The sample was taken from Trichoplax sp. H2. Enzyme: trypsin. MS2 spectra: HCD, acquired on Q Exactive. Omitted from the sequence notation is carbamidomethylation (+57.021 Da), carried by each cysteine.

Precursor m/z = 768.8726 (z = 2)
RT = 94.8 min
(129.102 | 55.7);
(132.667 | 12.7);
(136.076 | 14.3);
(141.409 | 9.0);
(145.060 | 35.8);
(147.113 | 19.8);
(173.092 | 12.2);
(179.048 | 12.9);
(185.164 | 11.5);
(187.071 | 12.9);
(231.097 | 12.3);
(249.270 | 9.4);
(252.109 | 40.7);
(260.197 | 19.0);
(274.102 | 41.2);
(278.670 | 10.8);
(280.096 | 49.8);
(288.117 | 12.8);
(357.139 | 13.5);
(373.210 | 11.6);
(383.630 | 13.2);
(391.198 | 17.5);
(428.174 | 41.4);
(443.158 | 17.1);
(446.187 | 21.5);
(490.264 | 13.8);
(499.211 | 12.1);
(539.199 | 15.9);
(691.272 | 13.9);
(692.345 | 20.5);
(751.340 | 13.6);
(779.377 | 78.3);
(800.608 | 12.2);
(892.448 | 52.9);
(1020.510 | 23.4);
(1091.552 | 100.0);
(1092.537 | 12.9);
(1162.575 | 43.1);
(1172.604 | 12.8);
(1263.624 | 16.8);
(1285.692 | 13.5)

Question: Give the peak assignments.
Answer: y1 +K at 147.113; y2 +I at 260.197; y6 at 692.345; y7 +S at 779.377; y8 +L at 892.448; y9 +Q at 1020.510; y10 +A at 1091.552; y11 +A at 1162.575; y12 +T at 1263.624; b2 +SG at 145.060; b3 +E at 274.102; b5 +TA at 446.187; y1-H2O at 129.102; b4-H2O at 357.139; b5-H2O at 428.174; b6-H2O at 499.211; TA internal at 173.092; GE internal at 187.071; ET internal at 231.097; GET internal at 288.117

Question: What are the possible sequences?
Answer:
* SGETAAQLSSSEEIK - 99%

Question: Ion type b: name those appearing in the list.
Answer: b2, b3 and b5.